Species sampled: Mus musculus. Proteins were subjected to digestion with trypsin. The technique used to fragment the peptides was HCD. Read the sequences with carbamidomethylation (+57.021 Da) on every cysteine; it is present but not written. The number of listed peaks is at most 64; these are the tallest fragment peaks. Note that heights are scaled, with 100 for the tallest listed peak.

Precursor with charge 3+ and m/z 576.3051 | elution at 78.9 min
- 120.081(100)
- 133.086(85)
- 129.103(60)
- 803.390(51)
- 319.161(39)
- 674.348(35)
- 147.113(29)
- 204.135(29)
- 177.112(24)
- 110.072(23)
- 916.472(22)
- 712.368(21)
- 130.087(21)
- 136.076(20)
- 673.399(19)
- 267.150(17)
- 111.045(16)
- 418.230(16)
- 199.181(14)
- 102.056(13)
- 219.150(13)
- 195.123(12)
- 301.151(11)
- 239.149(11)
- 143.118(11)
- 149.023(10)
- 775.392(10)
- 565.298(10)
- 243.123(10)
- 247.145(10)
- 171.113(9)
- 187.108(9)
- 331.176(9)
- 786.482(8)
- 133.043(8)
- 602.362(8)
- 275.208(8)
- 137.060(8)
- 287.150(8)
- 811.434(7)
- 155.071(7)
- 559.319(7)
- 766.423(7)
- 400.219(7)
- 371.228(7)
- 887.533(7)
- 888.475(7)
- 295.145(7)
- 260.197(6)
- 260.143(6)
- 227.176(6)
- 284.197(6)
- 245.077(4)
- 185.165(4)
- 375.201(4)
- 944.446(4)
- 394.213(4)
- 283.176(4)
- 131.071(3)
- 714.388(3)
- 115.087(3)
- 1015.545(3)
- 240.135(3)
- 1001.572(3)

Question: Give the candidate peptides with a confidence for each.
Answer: TRTTVDELVFFVN[+0.9840]GK, confident

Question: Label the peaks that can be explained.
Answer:
mz,ion
102.056,immonium E
120.081,immonium F
129.103,y1-H2O
130.087,y1-NH3
147.113,y1
187.108,y2-NH3
204.135,y2
219.150,int. VF-CO
245.077,int. DE
247.145,int. VF
267.150,int. FF-CO
295.145,int. FF
301.151,y3-H2O
319.161,y3
394.213,int. VFF
400.219,y4-H2O
418.230,y4
559.319,b5
565.298,y5
674.348,b6
712.368,y6
775.392,a7
803.390,b7
811.434,y7
888.475,a8
916.472,b8
1015.545,b9

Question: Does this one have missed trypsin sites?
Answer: 1 (after R2).

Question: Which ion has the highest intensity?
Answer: The ion at m/z 120.081 is immonium F, corresponding to the immonium ion of phenylalanine.